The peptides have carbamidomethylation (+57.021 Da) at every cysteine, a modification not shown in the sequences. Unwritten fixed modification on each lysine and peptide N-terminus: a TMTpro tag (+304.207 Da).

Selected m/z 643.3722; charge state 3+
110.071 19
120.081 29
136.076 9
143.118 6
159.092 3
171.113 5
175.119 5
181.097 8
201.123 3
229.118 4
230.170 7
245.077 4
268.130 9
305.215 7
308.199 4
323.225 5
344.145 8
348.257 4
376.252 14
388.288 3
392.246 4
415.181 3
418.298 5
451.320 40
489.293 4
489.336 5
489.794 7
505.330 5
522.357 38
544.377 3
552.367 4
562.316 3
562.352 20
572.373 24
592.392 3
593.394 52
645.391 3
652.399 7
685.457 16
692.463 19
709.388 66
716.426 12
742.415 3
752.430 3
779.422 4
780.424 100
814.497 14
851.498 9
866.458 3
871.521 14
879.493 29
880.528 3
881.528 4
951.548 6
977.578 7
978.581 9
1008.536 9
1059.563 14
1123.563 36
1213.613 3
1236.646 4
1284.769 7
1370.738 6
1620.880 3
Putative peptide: SLGM(ox)AVEDLVAAK, high, 99%
Elemental formula: C72[13C]14H148N16[15N]4O26S
Monoisotopic mass: 1927.0945 Da
Share of listed intensity explained: 64%
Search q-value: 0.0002
Protein match: Ketimine reductase mu-crystallin (Crym, Q9QYU4)
Organism: Rattus norvegicus
Interpreted peaks:
b5+	780.424
b4+	709.388
y3+	593.394
y1+	451.320
y2+	522.357
b8+	1123.563
b6+	879.493
b3+	562.352
y4+	692.463
b8-CH4SO+	1059.563
b5-CH4SO+	716.426
a6+	851.498
b7+	1008.536
internal VED	344.145
intact tag	305.215
internal LG-CO	143.118
b2+	505.330
internal LG	171.113
internal ED	245.077
internal VE	229.118
b9+	1236.646
b1+	392.246
internal AVED	415.181
internal VE-CO	201.123
a5+	752.430
b4-CH4SO+	645.391

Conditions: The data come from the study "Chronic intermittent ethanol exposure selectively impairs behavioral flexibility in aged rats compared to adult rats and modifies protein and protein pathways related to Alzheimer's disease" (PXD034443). Biological source: Rattus norvegicus. Recorded for this sample: material: hippocampus; time: young adult (8 weeks old at start); tmt mix: ethanol gavage and water gavage rats; fraction: 7. The peptides result from digestion with trypsin. Acquisition was done on Q Exactive HF.